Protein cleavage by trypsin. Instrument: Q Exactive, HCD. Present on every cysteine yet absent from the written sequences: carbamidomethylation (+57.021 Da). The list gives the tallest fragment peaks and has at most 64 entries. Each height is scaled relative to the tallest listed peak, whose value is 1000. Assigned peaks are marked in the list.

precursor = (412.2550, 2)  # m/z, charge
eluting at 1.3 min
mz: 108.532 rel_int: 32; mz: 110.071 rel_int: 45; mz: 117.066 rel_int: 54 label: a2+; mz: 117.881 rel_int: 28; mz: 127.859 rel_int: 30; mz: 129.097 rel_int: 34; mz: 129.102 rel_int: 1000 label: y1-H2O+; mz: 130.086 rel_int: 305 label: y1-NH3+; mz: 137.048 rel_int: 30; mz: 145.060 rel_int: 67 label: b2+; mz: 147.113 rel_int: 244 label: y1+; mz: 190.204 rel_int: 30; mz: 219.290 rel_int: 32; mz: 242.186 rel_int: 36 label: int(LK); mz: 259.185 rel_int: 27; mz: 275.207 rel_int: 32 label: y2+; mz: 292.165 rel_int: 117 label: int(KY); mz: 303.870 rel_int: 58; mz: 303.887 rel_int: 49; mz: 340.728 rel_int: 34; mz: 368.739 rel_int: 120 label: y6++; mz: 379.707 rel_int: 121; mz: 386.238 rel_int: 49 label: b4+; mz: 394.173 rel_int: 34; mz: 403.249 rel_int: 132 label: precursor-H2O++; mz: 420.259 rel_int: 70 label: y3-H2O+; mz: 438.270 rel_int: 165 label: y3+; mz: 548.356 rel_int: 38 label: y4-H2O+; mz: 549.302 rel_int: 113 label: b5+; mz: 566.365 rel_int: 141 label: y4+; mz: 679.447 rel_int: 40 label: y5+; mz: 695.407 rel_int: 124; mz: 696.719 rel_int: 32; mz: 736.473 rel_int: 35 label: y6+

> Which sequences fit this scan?
SGLKYKK
Assignment confidence: 99%
Other contenders: none in contention